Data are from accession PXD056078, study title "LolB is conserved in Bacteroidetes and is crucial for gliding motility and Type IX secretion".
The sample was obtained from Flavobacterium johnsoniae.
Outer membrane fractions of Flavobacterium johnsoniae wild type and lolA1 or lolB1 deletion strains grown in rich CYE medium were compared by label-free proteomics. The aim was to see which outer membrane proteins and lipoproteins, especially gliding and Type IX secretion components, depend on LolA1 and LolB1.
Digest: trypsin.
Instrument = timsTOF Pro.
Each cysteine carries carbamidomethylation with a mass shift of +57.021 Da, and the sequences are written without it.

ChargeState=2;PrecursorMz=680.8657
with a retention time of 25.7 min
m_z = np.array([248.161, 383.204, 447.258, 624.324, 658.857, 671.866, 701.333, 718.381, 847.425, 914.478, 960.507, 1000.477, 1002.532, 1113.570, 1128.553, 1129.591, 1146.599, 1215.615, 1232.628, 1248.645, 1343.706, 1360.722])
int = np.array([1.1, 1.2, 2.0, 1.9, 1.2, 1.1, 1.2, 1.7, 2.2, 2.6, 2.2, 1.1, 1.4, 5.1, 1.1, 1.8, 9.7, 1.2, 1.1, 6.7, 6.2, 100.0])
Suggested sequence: ITWLERDAQTK
Probability: 99%
Molecular formula: C60H97N17O19
Precursor error: +1.6 ppm
Observed mass: 1359.717 Da
Interpreted peaks: y2 +TK at 248.161, y4 +AQ at 447.258, y6 +RD at 718.381, y7 +E at 847.425, y8 +L at 960.507, y9 +W at 1146.599, y10^2 +T at 624.324, b7 at 914.478, b9 +AQ at 1113.570, b3-18 at 383.204, parent-18^2 at 671.866, parent at 1360.722